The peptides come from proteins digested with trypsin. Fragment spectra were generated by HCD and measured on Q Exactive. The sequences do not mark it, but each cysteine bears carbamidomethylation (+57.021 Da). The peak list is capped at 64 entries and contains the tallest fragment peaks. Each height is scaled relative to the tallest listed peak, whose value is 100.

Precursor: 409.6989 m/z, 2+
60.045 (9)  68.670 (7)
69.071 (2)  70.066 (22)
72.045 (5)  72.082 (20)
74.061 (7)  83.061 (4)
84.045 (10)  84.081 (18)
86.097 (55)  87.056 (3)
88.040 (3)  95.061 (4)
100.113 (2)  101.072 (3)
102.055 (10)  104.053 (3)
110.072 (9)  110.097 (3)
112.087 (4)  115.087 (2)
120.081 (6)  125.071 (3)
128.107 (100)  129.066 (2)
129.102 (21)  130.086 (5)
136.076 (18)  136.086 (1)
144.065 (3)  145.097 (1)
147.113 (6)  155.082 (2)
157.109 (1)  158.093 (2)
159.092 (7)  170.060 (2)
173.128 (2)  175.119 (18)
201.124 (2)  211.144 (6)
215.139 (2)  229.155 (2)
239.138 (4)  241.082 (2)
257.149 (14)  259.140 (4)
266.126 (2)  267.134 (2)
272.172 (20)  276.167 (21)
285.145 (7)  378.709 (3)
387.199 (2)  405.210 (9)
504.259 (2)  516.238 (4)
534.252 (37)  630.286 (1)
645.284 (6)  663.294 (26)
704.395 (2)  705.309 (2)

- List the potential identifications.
  #1 [Acetyl]-IEESGNK: 98%

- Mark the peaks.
    60.045 imm S
  84.045 imm E-H2O
  84.081 imm K-NH3
  86.097 imm L/I
  87.056 imm N
  102.055 imm E
  128.107 a1+
  129.102 y1-H2O+
  130.086 y1-NH3+
  147.113 y1+
  257.149 a2+
  267.134 b2-H2O+
  285.145 b2+
  387.199 y4-H2O+
  405.210 y4+
  516.238 y5-H2O+
  534.252 y5+
  645.284 y6-H2O+
  663.294 y6+

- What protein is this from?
  Protein ITPRID2 (ITPRID2, P28290, Homo sapiens), residues 332 to 338 (shared; other genes: 1).

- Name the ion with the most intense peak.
  Ion a1+ is the peak at m/z 128.107: the first residue (I), charge 1+, minus CO.